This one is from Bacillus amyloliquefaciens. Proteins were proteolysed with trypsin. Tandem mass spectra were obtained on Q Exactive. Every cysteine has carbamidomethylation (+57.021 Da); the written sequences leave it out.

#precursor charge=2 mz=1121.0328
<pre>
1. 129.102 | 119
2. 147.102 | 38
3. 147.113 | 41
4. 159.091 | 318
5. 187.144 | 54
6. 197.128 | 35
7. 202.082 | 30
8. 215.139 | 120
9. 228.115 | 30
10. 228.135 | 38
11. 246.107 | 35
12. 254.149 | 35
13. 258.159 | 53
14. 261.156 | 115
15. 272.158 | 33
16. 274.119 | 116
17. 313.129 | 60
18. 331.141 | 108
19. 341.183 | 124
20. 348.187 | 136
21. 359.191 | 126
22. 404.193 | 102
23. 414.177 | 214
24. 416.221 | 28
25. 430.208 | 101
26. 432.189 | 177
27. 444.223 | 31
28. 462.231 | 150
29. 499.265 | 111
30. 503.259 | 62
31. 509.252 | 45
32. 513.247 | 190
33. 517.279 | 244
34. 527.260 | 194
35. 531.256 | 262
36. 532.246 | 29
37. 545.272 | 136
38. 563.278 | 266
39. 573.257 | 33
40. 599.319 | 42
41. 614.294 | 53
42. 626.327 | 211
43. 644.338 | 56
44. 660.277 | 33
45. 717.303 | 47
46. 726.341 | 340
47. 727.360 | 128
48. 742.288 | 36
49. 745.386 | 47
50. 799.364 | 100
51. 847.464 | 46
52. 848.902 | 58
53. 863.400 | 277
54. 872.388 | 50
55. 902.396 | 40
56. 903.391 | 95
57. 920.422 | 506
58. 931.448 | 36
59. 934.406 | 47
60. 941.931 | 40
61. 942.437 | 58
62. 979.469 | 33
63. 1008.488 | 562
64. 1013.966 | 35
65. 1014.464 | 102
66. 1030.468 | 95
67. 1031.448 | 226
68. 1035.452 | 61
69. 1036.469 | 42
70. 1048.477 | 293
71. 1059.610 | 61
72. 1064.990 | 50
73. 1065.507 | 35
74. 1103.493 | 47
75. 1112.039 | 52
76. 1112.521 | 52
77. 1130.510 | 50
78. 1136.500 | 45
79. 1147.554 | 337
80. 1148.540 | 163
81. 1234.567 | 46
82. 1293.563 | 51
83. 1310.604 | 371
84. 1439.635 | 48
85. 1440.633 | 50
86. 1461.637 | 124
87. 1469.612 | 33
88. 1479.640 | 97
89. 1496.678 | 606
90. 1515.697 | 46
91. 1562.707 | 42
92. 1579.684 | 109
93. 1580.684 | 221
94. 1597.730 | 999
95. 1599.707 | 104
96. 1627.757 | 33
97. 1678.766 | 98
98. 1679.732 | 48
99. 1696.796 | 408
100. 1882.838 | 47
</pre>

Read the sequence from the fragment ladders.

Charge 2+ and m/z 1121.0328 put the neutral mass of the precursor at 2240.051 Da.

Stepping through the y ions from the C-terminus, beginning from water plus a proton (19.018):
y1 147.113: +128.095 = K
y2 261.156: +114.043 = N
y3 348.187: +87.031 = S
y4 462.231: +114.044 = N
y5 563.278: +101.047 = T
y6 726.341: +163.063 = Y
y7 863.400: +137.059 = H
y8 920.422: +57.022 = G
y9 1048.477: +128.055 = Q
y10 1147.554: +99.077 = V
y11 1310.604: +163.050 = Y
y12 1439.635: +129.031 = E
MH+ exceeds the last y ion by 801.42, corresponding to residues not identified by this step

b series, reading in from the N-terminus, initial value a proton (1.007):
b2 215.139: +214.132 = maybe L/I + T; order not shown
b3 272.158: +57.019 = G
b4 359.191: +87.033 = S
b5 545.272: +186.081 = W
b6 644.338: +99.066 = V
b7 745.386: +101.048 = T
b? 931.448: +186.062 = maybe W, or A + D, or E + G; order not shown
b? 1678.766: +747.318 = residues not identified by this step

Between the cleavages of b 745.386 and y 1439.635, by the precursor mass: 57.04 = G

These singly charged ions give only part of the sequence: <214.132>GSWVTGEYVQGHYTNSNK.

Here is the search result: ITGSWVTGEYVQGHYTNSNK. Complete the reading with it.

214.132: IT, 214.132 by calculation
Whole peptide: calculated 2240.050 Da, measured 2240.051.

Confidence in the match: 0.99
Fragment matches: y1-H2O (129.102), y1 (147.113), immonium W (159.091), a2 (187.144), b2-H2O (197.128), internal-NS (202.082), b2 (215.139), internal-VQ (228.135), internal-TGS (246.107), b3-H2O (254.149), y2 (261.156), b3 (272.158), internal-SW (274.119), internal-GSW-H2O (313.129), internal-GSW (331.141), b4-H2O (341.183), y3 (348.187), b4 (359.191), internal-GSWV (430.208), internal-TGSW (432.189), y4-H2O (444.223), y4 (462.231), a5 (517.279), b5-H2O (527.260), b5 (545.272), y5 (563.278), b6-H2O (626.327), b6 (644.338), y6 (726.341), b7 (745.386), y14^2+ (799.364), y15^2+ (848.902), y7 (863.400), y8-H2O (902.396), y8-NH3 (903.391), y8 (920.422), b9 (931.448), y16^2+ (941.931), y16^2+ isotope (942.437), y18^2+ (1013.966), y9-H2O (1030.468), y9-NH3 (1031.448), y9 (1048.477), prec-H2O^2+ (1112.039), prec-NH3^2+ (1112.521), y10-NH3 (1130.510), y10 (1147.554), y11-NH3 (1293.563), y11 (1310.604), y12 (1439.635), y12 isotope (1440.633), y13-NH3 (1479.640), y13 (1496.678), b14 (1515.697), y14-NH3 (1580.684), y14 (1597.730), b15 (1678.766), y15 (1696.796)